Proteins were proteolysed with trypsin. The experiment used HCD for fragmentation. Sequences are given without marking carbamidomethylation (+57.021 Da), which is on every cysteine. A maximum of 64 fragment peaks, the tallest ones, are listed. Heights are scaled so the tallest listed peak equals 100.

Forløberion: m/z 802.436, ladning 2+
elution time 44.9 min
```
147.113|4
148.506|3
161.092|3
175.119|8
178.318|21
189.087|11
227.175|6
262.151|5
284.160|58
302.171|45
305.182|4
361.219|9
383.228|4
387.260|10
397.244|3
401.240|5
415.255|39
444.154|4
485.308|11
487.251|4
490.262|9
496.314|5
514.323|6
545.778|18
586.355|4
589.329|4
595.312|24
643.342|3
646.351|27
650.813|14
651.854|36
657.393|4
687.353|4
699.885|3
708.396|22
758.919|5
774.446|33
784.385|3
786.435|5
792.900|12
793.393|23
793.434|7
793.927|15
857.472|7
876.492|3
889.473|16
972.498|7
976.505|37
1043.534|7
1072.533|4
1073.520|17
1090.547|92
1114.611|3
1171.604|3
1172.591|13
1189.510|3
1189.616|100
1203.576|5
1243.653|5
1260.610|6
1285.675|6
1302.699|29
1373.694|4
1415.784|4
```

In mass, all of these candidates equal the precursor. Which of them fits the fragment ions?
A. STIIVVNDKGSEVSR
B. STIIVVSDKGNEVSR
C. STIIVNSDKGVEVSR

Answer: C

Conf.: 99%
Peak identities:
y11 1189.616
y10 1090.547
b3-H2O 284.160
b3 302.171
b4 415.255
y9 976.505
y12^2+ 651.854
y7 774.446
y12 1302.699
y6 646.351
y11^2+ 595.312
y13^2+ 708.396
y10^2+ 545.778
y10-NH3 1073.520
y8 889.473
parent-NH3^2+ 793.927
y11-NH3 1172.591
b2 189.087
a4 387.260
y3 361.219
y4 490.262
y1 175.119
parent-H2O^2+ 793.434
b5 514.323
y12-NH3 1285.675
internal II 227.175
y2 262.151
b12 1243.653
y14^2+ 758.919
b5-H2O 496.314
y13 1415.784
y10-H2O 1072.533
y5 589.329
y12-NH3^2+ 643.342
y13-NH3^2+ 699.885
b4-H2O 397.244
y11-H2O 1171.604
a2 161.092
b11 1114.611
Apparently also in the isolation window: TDSPCADAEATPGALK, charge 2, m/z 802.37; its peaks: y1 147.113, y5 485.308, y6 586.355, y7 657.393, y8 786.435, y9 857.472, y10 972.498, y11 1043.534